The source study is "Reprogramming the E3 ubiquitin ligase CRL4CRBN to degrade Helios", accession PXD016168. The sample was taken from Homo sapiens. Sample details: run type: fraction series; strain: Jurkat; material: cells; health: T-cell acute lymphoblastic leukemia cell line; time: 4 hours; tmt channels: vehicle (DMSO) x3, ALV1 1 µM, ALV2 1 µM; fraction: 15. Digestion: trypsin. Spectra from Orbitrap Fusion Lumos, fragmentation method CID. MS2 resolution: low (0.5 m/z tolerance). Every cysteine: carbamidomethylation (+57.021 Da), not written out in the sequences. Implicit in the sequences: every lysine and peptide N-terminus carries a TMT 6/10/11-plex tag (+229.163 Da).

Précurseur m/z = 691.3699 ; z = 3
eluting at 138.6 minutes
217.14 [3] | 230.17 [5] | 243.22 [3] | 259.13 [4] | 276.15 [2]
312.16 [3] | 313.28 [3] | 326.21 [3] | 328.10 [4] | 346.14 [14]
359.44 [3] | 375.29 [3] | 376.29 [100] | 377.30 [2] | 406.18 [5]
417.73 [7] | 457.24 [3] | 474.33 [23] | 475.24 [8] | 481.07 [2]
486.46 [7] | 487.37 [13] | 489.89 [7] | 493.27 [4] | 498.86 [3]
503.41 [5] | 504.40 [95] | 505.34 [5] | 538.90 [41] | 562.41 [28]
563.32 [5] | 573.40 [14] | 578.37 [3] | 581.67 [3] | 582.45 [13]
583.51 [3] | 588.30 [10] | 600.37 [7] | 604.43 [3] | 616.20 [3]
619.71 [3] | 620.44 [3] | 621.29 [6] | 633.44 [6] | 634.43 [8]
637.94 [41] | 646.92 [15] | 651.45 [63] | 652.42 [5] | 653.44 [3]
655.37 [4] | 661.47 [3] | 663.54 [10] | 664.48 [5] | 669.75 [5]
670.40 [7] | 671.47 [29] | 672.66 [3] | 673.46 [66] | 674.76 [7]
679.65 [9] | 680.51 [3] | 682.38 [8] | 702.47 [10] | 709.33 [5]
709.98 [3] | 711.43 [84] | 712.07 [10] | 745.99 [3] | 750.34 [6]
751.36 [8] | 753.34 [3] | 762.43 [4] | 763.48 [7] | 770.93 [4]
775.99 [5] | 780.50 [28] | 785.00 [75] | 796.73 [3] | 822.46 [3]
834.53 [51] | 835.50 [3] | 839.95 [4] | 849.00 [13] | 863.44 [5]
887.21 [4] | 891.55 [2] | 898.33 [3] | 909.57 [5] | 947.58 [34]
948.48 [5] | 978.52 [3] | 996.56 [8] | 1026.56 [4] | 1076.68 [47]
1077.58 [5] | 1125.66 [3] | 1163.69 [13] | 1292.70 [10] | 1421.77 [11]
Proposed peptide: EQLAYLESEEFQK
Match confidence: very high, 99%
Formula: C88[13C]8H148N18[15N]2O30
Calculated monoisotopic mass: 2071.0879 Da
Intensity explained: 70%
Backbone bonds with an ion: 11 of 12
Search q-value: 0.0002
Source protein: Protein MCM10 homolog (MCM10, Q7L590)
Location: 721-733
Organism: Homo sapiens
Observed mass: 2071.088 Da
Explained peaks: {"376.29": "y1", "377.30": "y1 M+1", "474.33": "b6(2+)", "487.37": "b2", "498.86": "y6(2+)", "504.40": "y2", "505.34": "y2 M+1", "538.90": "b7(2+)", "573.40": "b8-18(2+)", "582.45": "b3-18 or b8(2+)", "600.37": "b3", "633.44": "y3-18", "634.43": "y3-17", "637.94": "b9-18(2+)", "646.92": "b9(2+)", "651.45": "y3", "652.42": "y3 M+1", "671.47": "b4", "672.66": "b4 M+1", "702.47": "b10-18(2+)", "711.43": "b10(2+)", "763.48": "y4-17", "780.50": "y4", "785.00": "b11(2+)", "834.53": "b5", "835.50": "b5 M+1", "891.55": "y5-18", "909.57": "y5", "947.58": "b6", "948.48": "b6 M+1", "996.56": "y6", "1076.68": "b7", "1077.58": "b7 M+1", "1125.66": "y7", "1163.69": "b8", "1292.70": "b9", "1421.77": "b10"}